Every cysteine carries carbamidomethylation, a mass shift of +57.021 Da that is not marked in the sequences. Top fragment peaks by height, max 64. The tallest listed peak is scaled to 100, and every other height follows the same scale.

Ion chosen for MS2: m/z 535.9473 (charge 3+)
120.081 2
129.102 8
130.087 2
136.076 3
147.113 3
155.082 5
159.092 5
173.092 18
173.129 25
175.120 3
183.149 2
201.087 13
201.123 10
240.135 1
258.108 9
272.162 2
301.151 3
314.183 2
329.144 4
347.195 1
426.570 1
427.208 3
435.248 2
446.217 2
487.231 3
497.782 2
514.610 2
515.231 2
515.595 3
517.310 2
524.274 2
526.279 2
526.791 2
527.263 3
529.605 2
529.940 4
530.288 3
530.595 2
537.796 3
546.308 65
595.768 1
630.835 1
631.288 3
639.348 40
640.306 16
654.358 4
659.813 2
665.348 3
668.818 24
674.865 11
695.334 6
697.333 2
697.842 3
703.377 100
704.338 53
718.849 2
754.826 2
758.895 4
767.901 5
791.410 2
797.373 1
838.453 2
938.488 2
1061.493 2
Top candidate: AEGAWPRGPGPGAVQR (prob. 99%)
Elemental formula: C70H108N24O20
Theoretical neutral mass: 1604.8172 Da
Precursor neutral mass: 1604.820 Da
Stretches of unproven order: G8-G10, P11-Q15
Peak labels:
| m/z | ion |
|---|---|
| 155.082 | int GP |
| 159.092 | W immonium |
| 173.092 | a2 |
| 175.120 | y1 |
| 201.087 | b2 |
| 258.108 | b3 |
| 301.151 | a4 |
| 314.183 | y6^2 |
| 329.144 | b4 |
| 487.231 | a5 |
| 497.782 | y10^2 |
| 515.231 | b5 |
| 529.940 | parent-H2O^3 |
| 537.796 | y11-NH3^2 |
| 546.308 | y11^2 |
| 630.835 | y12-NH3^2 |
| 639.348 | y12^2 |
| 674.865 | y13^2 |
| 703.377 | y14^2 |
| 758.895 | y15-H2O^2 |
| 767.901 | y15^2 |
| 838.453 | y9 |

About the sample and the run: Fragmented using HCD. The peptides are synthetic standards.